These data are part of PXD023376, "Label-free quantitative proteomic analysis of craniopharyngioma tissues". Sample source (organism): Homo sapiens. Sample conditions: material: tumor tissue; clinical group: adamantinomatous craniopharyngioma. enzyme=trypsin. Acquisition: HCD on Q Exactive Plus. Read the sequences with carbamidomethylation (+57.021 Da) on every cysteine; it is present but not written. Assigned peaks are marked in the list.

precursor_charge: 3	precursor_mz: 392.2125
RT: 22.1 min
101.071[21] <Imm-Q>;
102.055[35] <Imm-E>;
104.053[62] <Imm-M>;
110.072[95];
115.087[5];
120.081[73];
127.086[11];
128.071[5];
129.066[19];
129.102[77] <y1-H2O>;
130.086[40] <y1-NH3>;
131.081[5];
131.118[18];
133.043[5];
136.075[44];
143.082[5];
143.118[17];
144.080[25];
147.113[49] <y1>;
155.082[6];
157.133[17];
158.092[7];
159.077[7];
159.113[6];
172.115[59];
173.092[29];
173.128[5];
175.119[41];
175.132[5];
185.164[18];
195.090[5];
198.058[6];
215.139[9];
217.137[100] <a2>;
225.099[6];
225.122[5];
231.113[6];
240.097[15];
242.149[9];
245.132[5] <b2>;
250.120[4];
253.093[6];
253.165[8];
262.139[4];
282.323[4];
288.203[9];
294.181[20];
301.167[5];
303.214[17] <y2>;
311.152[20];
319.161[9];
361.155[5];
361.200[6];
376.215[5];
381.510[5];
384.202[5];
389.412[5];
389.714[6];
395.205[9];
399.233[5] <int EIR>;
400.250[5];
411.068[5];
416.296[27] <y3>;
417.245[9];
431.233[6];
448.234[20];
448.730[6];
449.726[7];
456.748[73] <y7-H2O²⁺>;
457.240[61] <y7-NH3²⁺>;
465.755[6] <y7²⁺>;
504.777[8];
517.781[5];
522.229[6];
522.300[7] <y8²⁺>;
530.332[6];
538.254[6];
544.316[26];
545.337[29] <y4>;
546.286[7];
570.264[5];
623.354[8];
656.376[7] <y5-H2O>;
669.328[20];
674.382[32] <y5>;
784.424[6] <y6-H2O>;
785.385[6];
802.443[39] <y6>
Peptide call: MIQQEEIRK [99%]
Calculated monoisotopic mass: 1173.6176 Da
Error: -1.6 ppm
Bonds covered: 8 of 8
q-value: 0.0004
Observed mass: 1173.616 Da